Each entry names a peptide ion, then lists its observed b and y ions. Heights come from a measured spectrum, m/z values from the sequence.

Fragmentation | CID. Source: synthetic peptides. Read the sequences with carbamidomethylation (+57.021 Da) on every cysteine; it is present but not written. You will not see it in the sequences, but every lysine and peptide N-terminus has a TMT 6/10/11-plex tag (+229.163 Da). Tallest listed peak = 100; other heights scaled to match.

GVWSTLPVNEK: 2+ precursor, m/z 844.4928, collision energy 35
287.192[6] <b_1>;
376.276[40] <y_1>;
386.260[20] <b_2>;
505.318[9] <y_2>;
572.339[14] <b_3>;
619.361[14] <y_3>;
659.371[16] <b_4>;
701.401[1] <y_10(2+)>;
718.430[10] <y_4>;
760.419[29] <b_5>;
815.482[100] <y_5>;
873.503[47] <b_6>;
928.567[16] <y_6>;
970.556[4] <b_7>;
1029.614[14] <y_7>;
1069.624[12] <b_8>;
1116.646[22] <y_8>;
1183.667[6] <b_9>;
1302.725[24] <y_9>;
1312.710[32] <b_10>;
1401.794[2] <y_10>

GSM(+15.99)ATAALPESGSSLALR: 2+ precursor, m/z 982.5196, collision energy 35
287.192[1] <b_1>;
359.240[2] <y_3>;
374.224[5] <b_2>;
472.324[2] <y_4>;
521.259[3] <b_3>;
559.356[2] <y_5>;
592.296[4] <b_4>;
600.833[2] <y_12(2+)>;
646.388[2] <y_6>;
693.344[10] <b_5>;
703.410[5] <y_7>;
764.381[12] <b_6>;
790.442[34] <y_8>;
835.418[27] <b_7>;
919.484[3] <y_9>;
948.502[55] <b_8>;
1016.537[100] <y_10>;
1045.555[1] <b_9>;
1129.621[24] <y_11>;
1174.598[11] <b_10>;
1200.658[24] <y_12>;
1261.630[2] <b_11>;
1271.695[21] <y_13>;
1372.743[13] <y_14>;
1443.780[8] <y_15>;
1590.816[1] <y_16>;
1605.799[3] <b_15>;
1676.836[2] <b_16>;
1677.848[2] <y_17>;
1789.920[5] <b_17>

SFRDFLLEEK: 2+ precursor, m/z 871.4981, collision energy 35
317.202[3] <b_1>;
376.276[40] <y_1>;
464.271[4] <b_2>;
504.302[3] <y_6(2+)>;
505.318[53] <y_2>;
554.821[3] <b_7(2+)>;
619.343[6] <b_8(2+)>;
620.372[22] <b_3>;
634.361[25] <y_3>;
639.866[8] <y_8(2+)>;
683.864[8] <b_9(2+)>;
713.401[9] <y_9(2+)>;
735.399[73] <b_4>;
747.445[25] <y_4>;
860.529[11] <y_5>;
882.467[5] <b_5>;
995.551[16] <b_6>;
1007.597[100] <y_6>;
1108.635[26] <b_7>;
1122.624[42] <y_7>;
1237.678[68] <b_8>;
1278.725[3] <y_8>;
1366.720[51] <b_9>;
1425.794[3] <y_9>

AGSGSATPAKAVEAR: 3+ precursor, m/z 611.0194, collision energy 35
175.119[1] <y_1>;
246.156[21] <y_2>;
273.156[1] <y_5(2+)>;
301.207[2] <b_1>;
358.229[2] <b_2>;
375.199[1] <y_3>;
445.261[2] <b_3>;
474.267[1] <y_4>;
502.282[2] <b_4>;
535.830[14] <y_8(2+)>;
545.304[3] <y_5>;
586.353[4] <y_9(2+)>;
589.314[5] <b_5>;
621.872[1] <y_10(2+)>;
643.877[6] <b_10(2+)>;
660.351[8] <b_6>;
665.388[2] <y_11(2+)>;
679.396[12] <b_11(2+)>;
693.899[3] <y_12(2+)>;
728.930[16] <b_12(2+)>;
737.415[3] <y_13(2+)>;
761.399[10] <b_7>;
765.925[12] <y_14(2+)>;
793.451[100] <b_13(2+)>;
828.970[12] <b_14(2+)>;
1070.652[4] <y_8>

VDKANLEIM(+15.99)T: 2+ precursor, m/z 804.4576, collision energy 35
267.101[2] <y_2>;
329.239[3] <b_1>;
380.185[3] <y_3>;
444.266[27] <b_2>;
493.805[10] <b_5(2+)>;
550.347[15] <b_6(2+)>;
614.869[100] <b_7(2+)>;
622.312[2] <y_5>;
671.411[85] <b_8(2+)>;
736.355[5] <y_6>;
744.928[98] <b_9(2+)>;
872.561[5] <b_4>;
986.604[7] <b_5>;
1099.688[8] <b_6>;
1164.650[12] <y_8>;
1228.730[17] <b_7>;
1279.677[3] <y_9>;
1341.814[8] <b_8>

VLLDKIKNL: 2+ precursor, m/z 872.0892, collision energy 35
329.239[18] <b_1>;
358.747[5] <y_4(2+)>;
442.323[18] <b_2>;
514.349[11] <b_5(2+)>;
537.376[79] <y_5(2+)>;
555.407[9] <b_3>;
570.891[5] <b_6(2+)>;
594.889[6] <y_6(2+)>;
603.403[32] <y_3>;
651.431[6] <y_7(2+)>;
670.434[84] <b_4>;
707.974[18] <y_8(2+)>;
716.487[15] <y_4>;
749.520[50] <b_7(2+)>;
806.542[100] <b_8(2+)>;
1027.692[15] <b_5>;
1073.745[69] <y_5>;
1140.776[15] <b_6>;
1188.772[23] <y_6>;
1301.856[16] <y_7>;
1414.940[20] <y_8>